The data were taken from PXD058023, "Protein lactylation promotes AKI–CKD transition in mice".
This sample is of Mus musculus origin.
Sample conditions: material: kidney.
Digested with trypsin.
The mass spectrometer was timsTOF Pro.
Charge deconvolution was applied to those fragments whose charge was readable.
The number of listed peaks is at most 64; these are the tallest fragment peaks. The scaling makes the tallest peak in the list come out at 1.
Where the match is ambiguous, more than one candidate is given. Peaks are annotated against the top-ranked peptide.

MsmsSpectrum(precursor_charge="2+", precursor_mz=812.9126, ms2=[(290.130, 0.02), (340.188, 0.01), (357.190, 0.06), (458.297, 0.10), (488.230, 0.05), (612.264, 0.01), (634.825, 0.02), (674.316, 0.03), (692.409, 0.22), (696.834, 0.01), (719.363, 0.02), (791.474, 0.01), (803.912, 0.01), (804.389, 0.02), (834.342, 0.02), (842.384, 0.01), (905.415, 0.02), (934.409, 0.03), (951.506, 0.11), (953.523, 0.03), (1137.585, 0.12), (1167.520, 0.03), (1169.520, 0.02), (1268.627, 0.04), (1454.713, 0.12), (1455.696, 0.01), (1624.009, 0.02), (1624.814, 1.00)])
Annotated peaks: {"458.297": "y3", "692.409": "y5", "791.474": "y6", "951.506": "y7", "1137.585": "y8", "1268.627": "y9", "1454.713": "y10", "357.190": "b3", "488.230": "b4", "674.316": "b5", "834.342": "b6", "1167.520": "b9", "804.389": "prec-NH3(2+)", "1624.814": "prec"}
Best hit: GIWMWC[+57.0215]VPHPK[+86.0368]K (high, 85%); alternatively something unlisted (very low, 15%)
Modifications: carbamidomethylation on C6 and hydroxyisobutyrylation on K11
Elemental formula: C77H113N19O16S2
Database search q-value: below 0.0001